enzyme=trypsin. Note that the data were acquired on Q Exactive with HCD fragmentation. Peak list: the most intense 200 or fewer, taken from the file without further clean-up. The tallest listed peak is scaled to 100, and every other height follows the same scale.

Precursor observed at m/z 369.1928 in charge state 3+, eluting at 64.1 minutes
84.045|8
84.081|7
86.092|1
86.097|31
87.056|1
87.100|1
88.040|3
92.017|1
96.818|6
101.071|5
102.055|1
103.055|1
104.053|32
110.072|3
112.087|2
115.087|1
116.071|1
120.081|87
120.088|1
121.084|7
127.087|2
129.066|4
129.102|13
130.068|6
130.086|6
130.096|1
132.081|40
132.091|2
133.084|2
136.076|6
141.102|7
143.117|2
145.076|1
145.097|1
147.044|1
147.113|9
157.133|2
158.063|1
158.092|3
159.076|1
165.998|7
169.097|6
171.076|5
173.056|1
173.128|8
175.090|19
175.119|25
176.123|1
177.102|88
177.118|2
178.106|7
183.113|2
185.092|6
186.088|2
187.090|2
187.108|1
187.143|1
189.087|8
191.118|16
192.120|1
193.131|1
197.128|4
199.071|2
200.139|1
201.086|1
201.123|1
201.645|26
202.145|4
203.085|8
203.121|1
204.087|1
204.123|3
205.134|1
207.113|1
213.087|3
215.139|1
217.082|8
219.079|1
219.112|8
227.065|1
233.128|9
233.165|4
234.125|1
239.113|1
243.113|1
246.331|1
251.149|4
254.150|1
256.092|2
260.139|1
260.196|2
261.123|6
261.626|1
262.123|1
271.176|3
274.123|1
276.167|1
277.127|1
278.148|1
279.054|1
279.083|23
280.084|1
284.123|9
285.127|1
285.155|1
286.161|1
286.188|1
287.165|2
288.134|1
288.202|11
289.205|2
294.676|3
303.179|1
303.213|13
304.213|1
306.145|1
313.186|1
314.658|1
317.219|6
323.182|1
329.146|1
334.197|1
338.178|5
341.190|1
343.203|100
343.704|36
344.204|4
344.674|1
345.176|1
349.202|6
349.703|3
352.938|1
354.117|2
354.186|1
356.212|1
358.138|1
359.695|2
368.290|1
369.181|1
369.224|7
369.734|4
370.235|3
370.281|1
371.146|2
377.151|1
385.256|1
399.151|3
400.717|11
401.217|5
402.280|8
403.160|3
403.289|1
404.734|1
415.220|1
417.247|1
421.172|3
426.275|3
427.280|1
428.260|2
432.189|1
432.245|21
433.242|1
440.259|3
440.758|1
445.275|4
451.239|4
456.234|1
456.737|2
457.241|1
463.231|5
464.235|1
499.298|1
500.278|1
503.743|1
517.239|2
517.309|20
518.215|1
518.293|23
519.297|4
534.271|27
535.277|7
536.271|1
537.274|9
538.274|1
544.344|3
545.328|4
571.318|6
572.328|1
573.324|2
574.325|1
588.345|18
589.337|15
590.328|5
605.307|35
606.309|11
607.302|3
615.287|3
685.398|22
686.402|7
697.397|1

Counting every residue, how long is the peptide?
Length: 9 residues.

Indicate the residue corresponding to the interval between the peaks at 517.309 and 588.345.
The interval measures 71.036 and matches alanine (A), residue mass 71.037.

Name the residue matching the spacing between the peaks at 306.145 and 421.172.
Delta = 115.027; match: aspartate (D) (residue mass 115.027).

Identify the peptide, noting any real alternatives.
(+57.02)-FTDPADVKR
Probability correct: 0.90

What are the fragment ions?
175.12 y1, 303.21 y2, 402.28 y3, 201.65 y3^2, 517.31 y4, 588.35 y5, 294.68 y5^2, 685.40 y6, 343.20 y6^2, 400.72 y7^2, 451.24 y8^2, 306.15 b2, 421.17 b3, 158.09 y1-NH3, 286.19 y2-NH3, 385.26 y3-NH3, 193.13 y3-NH3^2, 499.30 y4-H2O, 500.28 y4-NH3, 571.32 y5-NH3, 334.20 y6-H2O^2, 288.13 b2-H2O, 403.16 b3-H2O, 177.10 a1, 278.15 a2, 141.10 PA-CO internal, 169.10 PA internal, 185.09 DP-CO internal, 189.09 TD-CO internal, 199.07 TD-H2O internal, 213.09 DP internal, 217.08 TD internal, 284.12 DPA internal, 399.15 DPAD internal, 84.08 imm. K-NH3, 88.04 imm. D, 112.09 imm. R-NH3, 120.08 imm. F, 121.08 imm. F M+1, 176.12 y1 M+1, 178.11 a1 M+1, 202.15 y3^2 M+1, 285.13 DPA internal M+1, 304.21 y2 M+1, 343.70 y6^2 M+1, 344.20 y6^2 M+2, 401.22 y7^2 M+1, 686.40 y6 M+1

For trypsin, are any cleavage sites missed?
Uncut after K8; total 1.